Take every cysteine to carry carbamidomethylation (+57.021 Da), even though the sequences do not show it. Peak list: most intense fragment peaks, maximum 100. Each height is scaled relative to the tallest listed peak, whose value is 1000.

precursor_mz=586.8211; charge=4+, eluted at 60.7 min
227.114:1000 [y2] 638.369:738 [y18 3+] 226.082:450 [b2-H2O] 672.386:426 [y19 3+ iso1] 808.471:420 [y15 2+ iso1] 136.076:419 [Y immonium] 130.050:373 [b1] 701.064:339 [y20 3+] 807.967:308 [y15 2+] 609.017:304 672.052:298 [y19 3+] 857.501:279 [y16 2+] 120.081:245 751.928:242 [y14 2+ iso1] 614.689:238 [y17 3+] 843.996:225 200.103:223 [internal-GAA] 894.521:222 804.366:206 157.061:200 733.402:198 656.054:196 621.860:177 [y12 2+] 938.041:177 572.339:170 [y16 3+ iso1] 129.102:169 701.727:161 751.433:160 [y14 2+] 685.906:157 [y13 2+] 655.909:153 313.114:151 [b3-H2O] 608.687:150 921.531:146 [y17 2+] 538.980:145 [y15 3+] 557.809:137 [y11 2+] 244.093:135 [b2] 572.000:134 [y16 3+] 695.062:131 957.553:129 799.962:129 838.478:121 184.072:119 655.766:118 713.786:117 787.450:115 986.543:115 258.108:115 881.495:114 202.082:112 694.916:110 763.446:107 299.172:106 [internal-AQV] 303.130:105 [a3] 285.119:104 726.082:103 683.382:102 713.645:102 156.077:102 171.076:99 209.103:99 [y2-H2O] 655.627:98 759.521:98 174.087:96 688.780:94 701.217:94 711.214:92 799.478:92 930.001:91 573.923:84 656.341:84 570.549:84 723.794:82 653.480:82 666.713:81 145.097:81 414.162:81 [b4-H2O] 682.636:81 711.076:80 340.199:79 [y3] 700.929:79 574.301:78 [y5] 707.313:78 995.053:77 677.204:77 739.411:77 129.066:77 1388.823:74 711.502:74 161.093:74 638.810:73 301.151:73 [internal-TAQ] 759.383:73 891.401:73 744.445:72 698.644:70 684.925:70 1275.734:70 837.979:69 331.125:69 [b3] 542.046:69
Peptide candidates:
1) (+42.01)-SNSTAQVLMKKGKRGAAAYIHA (almost certain, 99%)
Chemical formula: C101H170N32O30S
Mass error: +3.1 ppm
Bond coverage: 14 of 21
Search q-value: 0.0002
Source protein: E3 ubiquitin-protein ligase (LOC113498820, A0A7E5W2M6)
Neutral mass: 2343.255 Da

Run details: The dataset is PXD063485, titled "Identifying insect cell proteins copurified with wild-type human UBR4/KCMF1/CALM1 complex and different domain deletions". Sample from Trichoplusia ni. Conditions of this sample: strain: High Five cells; material: purified recombinant human UBR4/KCMF1/CALM1 complex with copurified insect proteins; extract: HisTrap affinity and size-exclusion purification. Enzymatic digestion was performed using Asp-N. Precursors were fragmented using HCD; instrument: Orbitrap Exploris 480.